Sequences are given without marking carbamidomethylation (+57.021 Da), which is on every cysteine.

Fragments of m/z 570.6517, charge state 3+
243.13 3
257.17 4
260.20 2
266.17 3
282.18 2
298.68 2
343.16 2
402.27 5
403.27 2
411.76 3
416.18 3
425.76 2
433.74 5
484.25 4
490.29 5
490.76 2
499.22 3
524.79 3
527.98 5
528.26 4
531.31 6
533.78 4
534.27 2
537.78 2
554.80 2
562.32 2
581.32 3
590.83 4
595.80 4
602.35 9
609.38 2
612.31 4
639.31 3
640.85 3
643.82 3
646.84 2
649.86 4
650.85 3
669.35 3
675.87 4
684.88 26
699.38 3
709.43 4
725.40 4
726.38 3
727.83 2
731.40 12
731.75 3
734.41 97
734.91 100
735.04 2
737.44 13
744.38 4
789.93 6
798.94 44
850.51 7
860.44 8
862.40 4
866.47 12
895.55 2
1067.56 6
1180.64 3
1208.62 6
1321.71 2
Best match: LEVARPALEEAEAALK (confident, 99%)
Modifications: none
Molecular formula: C75H128N20O25
Calculated monoisotopic mass: 1708.9359 Da
Matched intensity: 72%
Order not fixed by the main ion series: A4-A7, L15-K16
Identified fragments: 243.13 is b(2) | 260.20 is y(2) | 343.16 is internal AEAA | 402.27 is y(4) | 425.76 is b(8)²⁺ | 490.29 is b(9)²⁺ | 531.31 is y(5) | 554.80 is b(10)²⁺ | 581.32 is b(11)-H2O²⁺ | 602.35 is y(6) | 640.85 is y(12)-NH3²⁺ | 675.87 is y(13)-H2O²⁺ | 684.88 is y(13)²⁺ | 709.43 is a(7) | 725.40 is y(14)-H2O²⁺ | 731.40 is y(7) | 734.41 is y(14)²⁺ | 734.91 is y(14)²⁺ 13C | 737.44 is b(7) | 789.93 is y(15)-H2O²⁺ | 798.94 is y(15)²⁺ | 850.51 is b(8) | 860.44 is y(8)

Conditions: The biological material was derived from Adineta vaga. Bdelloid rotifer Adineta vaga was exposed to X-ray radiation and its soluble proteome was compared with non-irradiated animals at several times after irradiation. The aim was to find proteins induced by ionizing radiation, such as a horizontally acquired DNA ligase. Sample details: material: whole animal soluble protein extract. Cleavage enzyme: trypsin. The measurements were made on timsTOF Pro.